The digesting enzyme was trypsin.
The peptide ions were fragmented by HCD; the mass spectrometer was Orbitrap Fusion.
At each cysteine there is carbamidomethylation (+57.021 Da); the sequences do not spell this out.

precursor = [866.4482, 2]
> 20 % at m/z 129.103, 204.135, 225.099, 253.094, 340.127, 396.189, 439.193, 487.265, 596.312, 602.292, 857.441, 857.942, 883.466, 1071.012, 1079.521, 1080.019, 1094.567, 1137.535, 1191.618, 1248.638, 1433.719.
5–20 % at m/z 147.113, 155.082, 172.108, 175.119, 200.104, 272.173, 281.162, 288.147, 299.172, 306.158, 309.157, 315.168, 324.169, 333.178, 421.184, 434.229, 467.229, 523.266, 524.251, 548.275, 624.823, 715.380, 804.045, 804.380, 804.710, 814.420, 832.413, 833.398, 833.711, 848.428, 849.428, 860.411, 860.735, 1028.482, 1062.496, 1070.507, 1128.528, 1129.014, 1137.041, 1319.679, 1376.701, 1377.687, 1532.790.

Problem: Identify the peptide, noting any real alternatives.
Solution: QAVGGAGPPNPAIN[Deamidated]GSAPR, 99%

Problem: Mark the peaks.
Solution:
  883.47 y9
  596.31 y12(2+)
  1248.64 y13
  487.27 y5
  1191.62 y12
  602.29 y6
  857.94 p-H2O(2+) 13C
  857.44 p-H2O(2+)
  1433.72 y16
  1094.57 y11
  396.19 b5-NH3
  200.10 b2
  299.17 b3
  849.43 b10
  715.38 y7
  1319.68 y14
  272.17 y2
  524.25 b7-NH3
  155.08 internal-GP
  1376.70 y15
  1532.79 y17
  309.16 internal-PPN
  467.23 b6-NH3
  172.11 a2
  523.27 b7-H2O
  281.16 b3-H2O
  624.82 y13(2+)
  175.12 y1

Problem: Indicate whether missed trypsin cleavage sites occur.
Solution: Missed sites: 0.

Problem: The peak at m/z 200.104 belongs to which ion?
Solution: The ion b2 accounts for m/z 200.104: the first 2 residues (QA), charge 1+.